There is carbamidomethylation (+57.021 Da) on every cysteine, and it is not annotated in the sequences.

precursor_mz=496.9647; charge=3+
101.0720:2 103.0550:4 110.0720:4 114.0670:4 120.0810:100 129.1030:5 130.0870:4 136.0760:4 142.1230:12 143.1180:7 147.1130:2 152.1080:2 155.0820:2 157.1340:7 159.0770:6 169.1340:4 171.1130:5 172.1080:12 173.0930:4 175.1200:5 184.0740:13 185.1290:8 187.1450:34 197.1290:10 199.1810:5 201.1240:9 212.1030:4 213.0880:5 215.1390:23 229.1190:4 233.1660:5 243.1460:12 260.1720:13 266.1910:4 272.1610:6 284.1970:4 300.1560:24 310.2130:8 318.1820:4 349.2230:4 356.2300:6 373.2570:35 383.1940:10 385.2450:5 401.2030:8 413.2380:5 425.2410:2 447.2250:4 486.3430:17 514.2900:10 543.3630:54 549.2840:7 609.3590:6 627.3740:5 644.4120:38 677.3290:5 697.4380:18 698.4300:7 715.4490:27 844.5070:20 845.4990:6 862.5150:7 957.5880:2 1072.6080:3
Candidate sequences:
* ITLADLFATGIIAR[Methyl] | likely
Identified fragments: Imm-F (120.0810), int(GI-CO) (143.1180), int(AT-H2O) (155.0820), int(LA-CO) (157.1340), int(TG) (159.0770), int(GI) (171.1130), y1-NH3 (172.1080), int(AT) (173.0930), int(LA) (185.1290), a2 (187.1450), b2-H2O (197.1290), int(DL-CO) (201.1240), b2 (215.1390), int(DL) (229.1190), y2-NH3 (243.1460), y2 (260.1720), int(TGI) (272.1610), int(GII) (284.1970), int(LAD) (300.1560), b3-H2O (310.2130), y7-H2O^2+ (349.2230), y3-NH3 (356.2300), y3 (373.2570), int(TGII) (385.2450), int(TLAD) (401.2030), int(LADL) (413.2380), int(ADLF) (447.2250), y4 (486.3430), b5 (514.2900), y5 (543.3630), b6-H2O (609.3590), b6 (627.3740), y6 (644.4120), y7-H2O (697.4380), y7 (715.4490), y8-H2O (844.5070), y8-NH3 (845.4990), y8 (862.5150), y9-H2O (957.5880), y10-H2O (1072.6080)

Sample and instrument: This sample is of Neurospora crassa origin. Sample conditions: strain: FGSC 2489; genotype: wild type; medium: Vogel's salts, pre-grown on 2% sucrose; treatment: cellobiose; dose: 0.5%; time: 2 minute. Digestion enzyme: trypsin. Mass spectrometer used: Q Exactive.